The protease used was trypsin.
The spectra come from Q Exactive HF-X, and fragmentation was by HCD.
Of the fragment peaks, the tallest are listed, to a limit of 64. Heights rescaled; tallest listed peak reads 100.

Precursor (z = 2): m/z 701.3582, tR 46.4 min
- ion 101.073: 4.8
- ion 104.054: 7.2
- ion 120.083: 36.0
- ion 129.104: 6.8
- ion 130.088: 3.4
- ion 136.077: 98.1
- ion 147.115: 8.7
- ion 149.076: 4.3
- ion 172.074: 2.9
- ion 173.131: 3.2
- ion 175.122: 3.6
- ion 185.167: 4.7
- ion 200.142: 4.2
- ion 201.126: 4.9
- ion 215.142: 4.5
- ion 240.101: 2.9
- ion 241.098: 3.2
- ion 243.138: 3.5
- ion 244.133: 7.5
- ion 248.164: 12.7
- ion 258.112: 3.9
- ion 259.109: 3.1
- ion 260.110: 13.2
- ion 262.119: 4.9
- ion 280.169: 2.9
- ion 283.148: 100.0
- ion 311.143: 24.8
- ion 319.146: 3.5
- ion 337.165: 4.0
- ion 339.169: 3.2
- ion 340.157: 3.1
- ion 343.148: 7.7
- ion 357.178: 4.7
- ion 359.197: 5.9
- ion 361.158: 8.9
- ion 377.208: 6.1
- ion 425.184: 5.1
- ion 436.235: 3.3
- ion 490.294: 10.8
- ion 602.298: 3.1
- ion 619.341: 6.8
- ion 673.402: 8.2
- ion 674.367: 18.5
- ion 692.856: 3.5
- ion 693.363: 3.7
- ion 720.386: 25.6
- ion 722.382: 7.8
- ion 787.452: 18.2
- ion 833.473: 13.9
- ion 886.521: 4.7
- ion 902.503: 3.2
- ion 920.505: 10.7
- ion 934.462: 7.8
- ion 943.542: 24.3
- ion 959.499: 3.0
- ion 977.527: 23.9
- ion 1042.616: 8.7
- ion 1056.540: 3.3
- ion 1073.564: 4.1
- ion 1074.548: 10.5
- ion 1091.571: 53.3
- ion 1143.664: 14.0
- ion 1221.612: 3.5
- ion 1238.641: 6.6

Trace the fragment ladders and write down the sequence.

For the precursor at m/z 701.3582 in charge state 2+, the neutral mass is 1400.702 Da.

The y series goes from the C-terminus, and its starting value is water plus a proton (19.018):
y1 147.115: +128.097 = K
y2 248.164: +101.049 = T
y3 377.208: +129.044 = E
y4 490.294: +113.086 = L/I
y5 619.341: +129.047 = E
y6 720.386: +101.045 = T
y7 833.473: +113.087 = L/I
y8 920.505: +87.032 = S
y9 977.527: +57.022 = G
y10 1091.571: +114.044 = N
y11 1238.641: +147.070 = F
Going from the last y ion to the whole peptide (MH+): 163.07 = Y

b series from the N-terminal end, starting value H+ (1.007):
b2 311.143: +310.136 = tentatively F + Y, order unknown
b3 425.184: +114.041 = N

Spectrum assigned to YFNGSITELETK (calc. 1400.682 Da). Caveat: nothing in these steps tells L from I.

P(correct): 0.99
Interpreted peaks:
| m/z | ion |
|---|---|
| 147.115 | y1 |
| 248.164 | y2 |
| 377.208 | y3 |
| 490.294 | y4 |
| 619.341 | y5 |
| 720.386 | y6 |
| 833.473 | y7 |
| 920.505 | y8 |
| 977.527 | y9 |
| 1091.571 | y10 |
| 1238.641 | y11 |
| 311.143 | b2 |
| 425.184 | b3 |
| 129.104 | y1-H2O |
| 130.088 | y1-NH3 |
| 359.197 | y3-H2O |
| 1073.564 | y10-H2O |
| 1074.548 | y10-NH3 |
| 1221.612 | y11-NH3 |
| 283.148 | a2 |
| 172.074 | internal NG |
| 173.131 | internal SI-CO |
| 201.126 | internal SI |
| 215.142 | internal IT |
| 241.098 | internal NGS-H2O |
| 243.138 | internal EL |
| 259.109 | internal NGS |
| 262.119 | internal FN |
| 319.146 | internal FNG |
| 120.083 | Imm-F |
| 136.077 | Imm-Y |
Another precursor seems to contribute: MQTVGVIGTGNIGR (2+), giving y1 175.122, b2 260.110, b3 361.158, y7 674.367, y8 787.452, y9 886.521, y10 943.542, y11 1042.616, y12 1143.664